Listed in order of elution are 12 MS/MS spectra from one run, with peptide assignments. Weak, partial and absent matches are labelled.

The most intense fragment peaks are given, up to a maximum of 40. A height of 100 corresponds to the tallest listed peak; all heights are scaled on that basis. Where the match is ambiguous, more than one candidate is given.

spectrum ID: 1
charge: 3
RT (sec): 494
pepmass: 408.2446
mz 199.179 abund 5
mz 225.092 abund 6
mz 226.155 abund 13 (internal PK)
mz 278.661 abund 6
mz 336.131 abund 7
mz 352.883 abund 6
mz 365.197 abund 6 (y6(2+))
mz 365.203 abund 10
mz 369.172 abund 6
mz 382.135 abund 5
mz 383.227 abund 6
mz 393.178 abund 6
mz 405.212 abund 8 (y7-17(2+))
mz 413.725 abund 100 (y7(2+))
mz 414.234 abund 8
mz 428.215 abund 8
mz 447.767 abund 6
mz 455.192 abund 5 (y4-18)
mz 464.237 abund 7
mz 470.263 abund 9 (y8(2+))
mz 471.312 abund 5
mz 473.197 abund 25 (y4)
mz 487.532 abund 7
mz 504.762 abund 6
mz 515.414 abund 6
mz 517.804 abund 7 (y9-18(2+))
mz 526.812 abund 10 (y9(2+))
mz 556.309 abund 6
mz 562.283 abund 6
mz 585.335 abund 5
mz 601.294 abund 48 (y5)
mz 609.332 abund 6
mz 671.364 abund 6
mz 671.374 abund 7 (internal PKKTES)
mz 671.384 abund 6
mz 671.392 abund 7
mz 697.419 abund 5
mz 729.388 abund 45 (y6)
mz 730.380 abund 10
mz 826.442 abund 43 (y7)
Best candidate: AVLLPKKTESH
Confidence in the match: very likely
Explained intensity: 66%
Bond coverage: 6 of 10

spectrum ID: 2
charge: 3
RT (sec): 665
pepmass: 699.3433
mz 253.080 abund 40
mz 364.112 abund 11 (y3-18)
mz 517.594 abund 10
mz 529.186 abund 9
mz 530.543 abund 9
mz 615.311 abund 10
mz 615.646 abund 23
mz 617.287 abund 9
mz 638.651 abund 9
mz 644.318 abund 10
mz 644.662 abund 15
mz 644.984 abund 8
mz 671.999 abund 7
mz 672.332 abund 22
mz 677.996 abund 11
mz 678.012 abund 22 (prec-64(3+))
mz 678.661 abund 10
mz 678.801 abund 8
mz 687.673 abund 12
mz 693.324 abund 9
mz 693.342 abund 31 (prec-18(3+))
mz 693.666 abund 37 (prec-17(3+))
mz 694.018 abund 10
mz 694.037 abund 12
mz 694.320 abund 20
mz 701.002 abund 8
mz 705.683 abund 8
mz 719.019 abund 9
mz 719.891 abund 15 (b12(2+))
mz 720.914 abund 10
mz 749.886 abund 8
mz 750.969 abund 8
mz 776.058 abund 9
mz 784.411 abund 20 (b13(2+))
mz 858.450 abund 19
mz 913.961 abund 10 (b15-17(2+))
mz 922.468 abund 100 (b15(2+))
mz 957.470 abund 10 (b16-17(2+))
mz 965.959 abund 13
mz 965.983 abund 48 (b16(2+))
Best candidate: QIRQGNTKQRIDEFESM(ox)
Confidence in the match: very likely
Explained intensity: 46%
Bond coverage: 4 of 16
Protein: Moesin (Msn, P26041)

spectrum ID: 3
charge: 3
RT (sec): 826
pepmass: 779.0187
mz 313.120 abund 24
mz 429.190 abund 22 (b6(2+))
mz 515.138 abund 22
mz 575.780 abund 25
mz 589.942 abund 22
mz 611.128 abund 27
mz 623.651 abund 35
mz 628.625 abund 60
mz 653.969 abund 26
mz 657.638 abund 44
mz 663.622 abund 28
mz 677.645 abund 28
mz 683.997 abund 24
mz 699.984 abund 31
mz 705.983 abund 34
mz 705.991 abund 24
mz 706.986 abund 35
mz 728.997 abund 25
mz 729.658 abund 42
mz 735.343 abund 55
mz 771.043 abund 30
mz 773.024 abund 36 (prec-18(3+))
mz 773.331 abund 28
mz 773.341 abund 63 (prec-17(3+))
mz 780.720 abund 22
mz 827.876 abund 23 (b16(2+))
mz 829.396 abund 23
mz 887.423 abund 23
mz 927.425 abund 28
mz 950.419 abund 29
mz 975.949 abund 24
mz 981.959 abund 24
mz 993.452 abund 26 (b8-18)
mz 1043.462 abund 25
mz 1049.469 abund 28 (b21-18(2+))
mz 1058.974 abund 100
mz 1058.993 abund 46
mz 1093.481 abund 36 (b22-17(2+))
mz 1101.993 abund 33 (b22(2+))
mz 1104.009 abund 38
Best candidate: (ac)-MDFQHRPGGKTGSGGVASSSESN
Confidence in the match: toss-up

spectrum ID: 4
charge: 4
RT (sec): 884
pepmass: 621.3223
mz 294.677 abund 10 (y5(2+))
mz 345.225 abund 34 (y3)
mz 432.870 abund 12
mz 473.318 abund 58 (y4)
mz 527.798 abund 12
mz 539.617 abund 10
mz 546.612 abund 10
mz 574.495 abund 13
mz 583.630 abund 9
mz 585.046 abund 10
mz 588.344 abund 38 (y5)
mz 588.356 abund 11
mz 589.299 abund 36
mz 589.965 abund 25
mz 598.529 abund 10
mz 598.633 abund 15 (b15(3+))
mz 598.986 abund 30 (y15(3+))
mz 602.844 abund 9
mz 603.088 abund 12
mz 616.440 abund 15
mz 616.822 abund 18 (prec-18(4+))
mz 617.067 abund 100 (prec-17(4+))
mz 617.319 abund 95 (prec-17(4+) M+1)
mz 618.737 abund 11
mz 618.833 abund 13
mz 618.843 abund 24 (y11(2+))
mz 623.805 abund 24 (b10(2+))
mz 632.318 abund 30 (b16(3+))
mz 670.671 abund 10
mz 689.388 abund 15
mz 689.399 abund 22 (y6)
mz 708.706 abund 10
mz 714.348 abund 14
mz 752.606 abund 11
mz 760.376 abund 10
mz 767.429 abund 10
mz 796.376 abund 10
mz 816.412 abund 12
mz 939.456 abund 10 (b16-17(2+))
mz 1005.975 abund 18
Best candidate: SVQLMERRMDKAGQYTDKGLR
Confidence in the match: very likely
Explained intensity: 60%
Bond coverage: 6 of 20
Protein: Complement C3 (C3, P01027)

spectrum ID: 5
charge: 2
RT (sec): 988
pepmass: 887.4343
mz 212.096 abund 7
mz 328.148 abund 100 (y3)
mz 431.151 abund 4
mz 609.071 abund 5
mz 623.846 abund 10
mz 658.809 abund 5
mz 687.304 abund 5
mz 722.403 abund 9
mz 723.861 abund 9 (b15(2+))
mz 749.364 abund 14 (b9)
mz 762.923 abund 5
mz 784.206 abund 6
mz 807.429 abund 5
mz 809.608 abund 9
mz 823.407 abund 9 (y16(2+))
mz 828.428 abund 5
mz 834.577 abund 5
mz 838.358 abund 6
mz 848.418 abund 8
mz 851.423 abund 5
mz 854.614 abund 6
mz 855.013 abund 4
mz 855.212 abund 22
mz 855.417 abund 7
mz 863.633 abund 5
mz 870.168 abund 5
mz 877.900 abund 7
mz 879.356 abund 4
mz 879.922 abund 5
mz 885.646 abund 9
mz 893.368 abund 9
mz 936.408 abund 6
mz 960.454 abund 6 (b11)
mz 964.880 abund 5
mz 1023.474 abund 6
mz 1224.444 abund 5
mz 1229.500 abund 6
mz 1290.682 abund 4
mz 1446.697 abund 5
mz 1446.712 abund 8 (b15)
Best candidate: GAPSGPGPQPNQKMVPPD
Confidence in the match: toss-up

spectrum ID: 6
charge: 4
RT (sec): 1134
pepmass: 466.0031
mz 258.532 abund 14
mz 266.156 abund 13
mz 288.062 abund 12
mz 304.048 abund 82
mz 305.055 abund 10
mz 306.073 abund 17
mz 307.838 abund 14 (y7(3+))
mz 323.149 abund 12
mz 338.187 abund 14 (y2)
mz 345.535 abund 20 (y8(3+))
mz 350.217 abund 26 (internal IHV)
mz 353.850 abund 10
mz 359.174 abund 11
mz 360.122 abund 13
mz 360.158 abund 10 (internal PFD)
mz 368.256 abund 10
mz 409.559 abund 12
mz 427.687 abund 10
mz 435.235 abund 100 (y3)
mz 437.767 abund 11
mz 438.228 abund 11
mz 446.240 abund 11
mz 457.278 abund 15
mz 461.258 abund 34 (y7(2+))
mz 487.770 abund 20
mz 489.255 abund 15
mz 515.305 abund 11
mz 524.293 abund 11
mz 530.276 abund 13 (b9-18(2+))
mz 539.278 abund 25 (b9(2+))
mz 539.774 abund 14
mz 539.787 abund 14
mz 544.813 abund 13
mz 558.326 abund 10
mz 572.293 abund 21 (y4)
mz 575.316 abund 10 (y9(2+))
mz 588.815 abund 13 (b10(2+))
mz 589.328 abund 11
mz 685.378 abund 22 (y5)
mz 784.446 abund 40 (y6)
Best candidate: TTHKPFDIHVLHPYR
Confidence in the match: near certain
Explained intensity: 48%
Bond coverage: 8 of 14
Protein: Low-density lipoprotein receptor-related protein 2 (Lrp2, A2ARV4)

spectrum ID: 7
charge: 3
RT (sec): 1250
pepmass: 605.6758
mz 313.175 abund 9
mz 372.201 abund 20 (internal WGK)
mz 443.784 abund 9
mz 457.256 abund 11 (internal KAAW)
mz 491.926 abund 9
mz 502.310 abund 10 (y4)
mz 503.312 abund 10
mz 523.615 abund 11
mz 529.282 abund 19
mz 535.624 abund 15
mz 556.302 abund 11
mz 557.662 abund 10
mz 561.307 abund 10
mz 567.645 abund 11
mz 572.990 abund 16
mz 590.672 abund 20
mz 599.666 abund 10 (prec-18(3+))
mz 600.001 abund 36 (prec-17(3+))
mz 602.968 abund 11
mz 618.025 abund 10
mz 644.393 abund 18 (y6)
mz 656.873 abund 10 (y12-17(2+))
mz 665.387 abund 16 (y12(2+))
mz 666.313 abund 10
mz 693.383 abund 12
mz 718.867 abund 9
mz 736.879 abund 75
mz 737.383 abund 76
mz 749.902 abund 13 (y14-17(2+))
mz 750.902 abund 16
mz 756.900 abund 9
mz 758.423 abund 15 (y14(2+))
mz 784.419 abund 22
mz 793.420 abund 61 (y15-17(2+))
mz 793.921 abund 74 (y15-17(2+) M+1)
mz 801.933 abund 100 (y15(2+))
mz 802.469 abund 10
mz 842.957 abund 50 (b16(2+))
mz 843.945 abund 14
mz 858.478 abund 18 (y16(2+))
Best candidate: VLSGEDKSNIKAAWGKI-(amid)
Confidence in the match: very likely
Explained intensity: 51%
Bond coverage: 7 of 16

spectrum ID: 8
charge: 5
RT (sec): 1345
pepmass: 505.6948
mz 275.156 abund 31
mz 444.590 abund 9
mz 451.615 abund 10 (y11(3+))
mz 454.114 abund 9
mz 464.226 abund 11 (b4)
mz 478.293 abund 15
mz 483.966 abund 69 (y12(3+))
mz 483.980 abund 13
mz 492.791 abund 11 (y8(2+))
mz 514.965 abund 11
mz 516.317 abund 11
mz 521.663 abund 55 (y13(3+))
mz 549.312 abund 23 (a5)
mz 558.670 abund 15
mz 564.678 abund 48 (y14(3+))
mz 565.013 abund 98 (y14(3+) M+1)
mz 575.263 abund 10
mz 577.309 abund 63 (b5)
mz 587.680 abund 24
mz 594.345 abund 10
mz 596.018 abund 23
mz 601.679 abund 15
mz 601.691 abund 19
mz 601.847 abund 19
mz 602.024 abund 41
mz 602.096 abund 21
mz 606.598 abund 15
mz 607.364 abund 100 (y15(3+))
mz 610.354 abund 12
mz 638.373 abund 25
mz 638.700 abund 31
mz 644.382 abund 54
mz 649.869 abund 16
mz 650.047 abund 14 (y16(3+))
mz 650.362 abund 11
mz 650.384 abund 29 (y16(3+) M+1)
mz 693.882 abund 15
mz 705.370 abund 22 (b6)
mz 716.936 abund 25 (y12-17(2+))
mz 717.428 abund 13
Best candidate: SGRYLQQELPVRIAHRIKGFR
Confidence in the match: very likely
Explained intensity: 54%
Bond coverage: 8 of 20
Protein: Branched-chain alpha-ketoacid dehydrogenase kinase (Bckdk, O55028)

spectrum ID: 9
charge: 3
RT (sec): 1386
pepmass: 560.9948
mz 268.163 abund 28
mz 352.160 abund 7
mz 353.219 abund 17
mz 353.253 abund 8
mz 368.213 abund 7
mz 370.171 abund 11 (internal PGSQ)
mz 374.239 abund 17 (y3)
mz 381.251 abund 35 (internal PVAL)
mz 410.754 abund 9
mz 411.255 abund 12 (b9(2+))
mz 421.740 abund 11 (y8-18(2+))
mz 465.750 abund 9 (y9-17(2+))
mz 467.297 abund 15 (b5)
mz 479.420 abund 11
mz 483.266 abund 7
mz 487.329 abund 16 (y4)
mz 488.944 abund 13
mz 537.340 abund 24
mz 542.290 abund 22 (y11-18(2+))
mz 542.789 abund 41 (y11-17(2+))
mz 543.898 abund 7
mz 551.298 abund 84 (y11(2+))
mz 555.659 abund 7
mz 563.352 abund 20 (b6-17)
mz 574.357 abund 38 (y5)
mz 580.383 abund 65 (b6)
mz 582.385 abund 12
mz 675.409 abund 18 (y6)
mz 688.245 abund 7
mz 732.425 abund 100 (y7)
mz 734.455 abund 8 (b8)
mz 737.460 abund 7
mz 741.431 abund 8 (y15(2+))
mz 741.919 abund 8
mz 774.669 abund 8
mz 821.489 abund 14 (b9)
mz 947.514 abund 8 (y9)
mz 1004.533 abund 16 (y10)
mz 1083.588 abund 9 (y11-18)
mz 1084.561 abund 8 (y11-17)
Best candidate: AKPVALPGSQGTSLNLK
Confidence in the match: near certain
Explained intensity: 76%
Bond coverage: 11 of 16
Protein: Cordon-bleu protein-like 1 (Cobll1, Q3UMF0)

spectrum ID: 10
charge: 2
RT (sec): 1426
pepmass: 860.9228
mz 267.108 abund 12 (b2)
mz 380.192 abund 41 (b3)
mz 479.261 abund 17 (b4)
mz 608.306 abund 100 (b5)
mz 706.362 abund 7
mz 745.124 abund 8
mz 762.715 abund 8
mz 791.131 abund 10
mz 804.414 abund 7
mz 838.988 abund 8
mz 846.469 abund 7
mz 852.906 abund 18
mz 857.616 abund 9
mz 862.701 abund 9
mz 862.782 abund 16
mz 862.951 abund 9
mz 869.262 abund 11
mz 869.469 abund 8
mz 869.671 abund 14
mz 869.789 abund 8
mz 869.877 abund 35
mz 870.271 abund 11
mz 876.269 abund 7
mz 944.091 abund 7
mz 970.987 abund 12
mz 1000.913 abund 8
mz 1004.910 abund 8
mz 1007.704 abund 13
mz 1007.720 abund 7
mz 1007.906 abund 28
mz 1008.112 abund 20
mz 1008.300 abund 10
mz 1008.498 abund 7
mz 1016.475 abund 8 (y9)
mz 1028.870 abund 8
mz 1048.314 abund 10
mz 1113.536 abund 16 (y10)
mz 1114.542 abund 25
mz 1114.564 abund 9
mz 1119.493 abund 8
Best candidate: (ac)-SHLVEPPPPLHNNNN
Confidence in the match: very likely
Explained intensity: 33%
Bond coverage: 5 of 14
Protein: BCL2/adenovirus E1B 19 kDa protein-interacting protein 3-like (Bnip3l, Q9Z2F7)

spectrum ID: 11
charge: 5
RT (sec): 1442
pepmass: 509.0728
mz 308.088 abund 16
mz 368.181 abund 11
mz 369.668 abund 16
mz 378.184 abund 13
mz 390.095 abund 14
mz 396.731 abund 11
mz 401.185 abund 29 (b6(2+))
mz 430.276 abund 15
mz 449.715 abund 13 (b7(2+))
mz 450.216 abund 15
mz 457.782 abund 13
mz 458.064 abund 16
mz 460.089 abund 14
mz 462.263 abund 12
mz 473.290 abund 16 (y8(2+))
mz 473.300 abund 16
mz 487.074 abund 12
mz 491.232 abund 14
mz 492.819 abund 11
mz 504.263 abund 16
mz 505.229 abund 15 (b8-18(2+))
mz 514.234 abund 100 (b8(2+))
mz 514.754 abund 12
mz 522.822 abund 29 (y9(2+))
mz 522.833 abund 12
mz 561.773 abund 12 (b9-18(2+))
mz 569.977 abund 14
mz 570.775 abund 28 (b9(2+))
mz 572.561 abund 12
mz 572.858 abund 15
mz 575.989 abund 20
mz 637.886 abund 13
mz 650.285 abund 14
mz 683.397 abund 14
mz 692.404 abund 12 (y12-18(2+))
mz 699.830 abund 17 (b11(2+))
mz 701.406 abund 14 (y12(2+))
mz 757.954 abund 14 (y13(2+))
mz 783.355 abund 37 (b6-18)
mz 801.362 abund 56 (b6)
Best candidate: EHRSQYPEIEEVVSKKDNKLL
Confidence in the match: very likely
Explained intensity: 52%
Bond coverage: 7 of 20
Protein: NADH dehydrogenase [ubiquinone] 1 alpha subcomplex assembly factor 4 (Ndufaf4, Q9D1H6)

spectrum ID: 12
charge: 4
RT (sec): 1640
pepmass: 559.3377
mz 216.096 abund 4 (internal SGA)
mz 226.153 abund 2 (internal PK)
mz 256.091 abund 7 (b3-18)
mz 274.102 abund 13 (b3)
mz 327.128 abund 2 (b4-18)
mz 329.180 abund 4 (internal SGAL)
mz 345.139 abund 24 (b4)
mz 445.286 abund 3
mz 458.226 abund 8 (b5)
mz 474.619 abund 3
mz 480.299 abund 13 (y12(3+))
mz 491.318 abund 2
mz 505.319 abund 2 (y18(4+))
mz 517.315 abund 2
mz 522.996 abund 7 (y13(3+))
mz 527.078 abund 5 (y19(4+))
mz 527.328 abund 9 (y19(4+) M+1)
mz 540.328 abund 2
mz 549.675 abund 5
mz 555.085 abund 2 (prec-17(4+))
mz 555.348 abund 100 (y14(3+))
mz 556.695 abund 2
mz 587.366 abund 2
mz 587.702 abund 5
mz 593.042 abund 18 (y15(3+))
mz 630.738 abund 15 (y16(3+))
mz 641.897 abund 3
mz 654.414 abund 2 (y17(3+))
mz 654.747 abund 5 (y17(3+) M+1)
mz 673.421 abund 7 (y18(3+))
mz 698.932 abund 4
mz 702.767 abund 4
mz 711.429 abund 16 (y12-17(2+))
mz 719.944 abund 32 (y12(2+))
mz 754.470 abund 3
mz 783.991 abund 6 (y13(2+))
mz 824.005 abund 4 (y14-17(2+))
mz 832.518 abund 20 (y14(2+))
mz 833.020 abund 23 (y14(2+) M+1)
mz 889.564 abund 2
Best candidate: (ac)-SSGALLPKPQMRGLLAKRLR
Confidence in the match: very likely
Explained intensity: 89%
Bond coverage: 8 of 19
Protein: Cytochrome c oxidase subunit 6C (Cox6c, Q9CPQ1)

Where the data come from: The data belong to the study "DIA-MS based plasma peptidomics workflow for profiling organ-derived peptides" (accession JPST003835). The sample under study is from Mus musculus. Sample conditions: material: kidney; extract: endogenous peptide extract. Undigested sample; no protease applied. Instrument = timsTOF HT.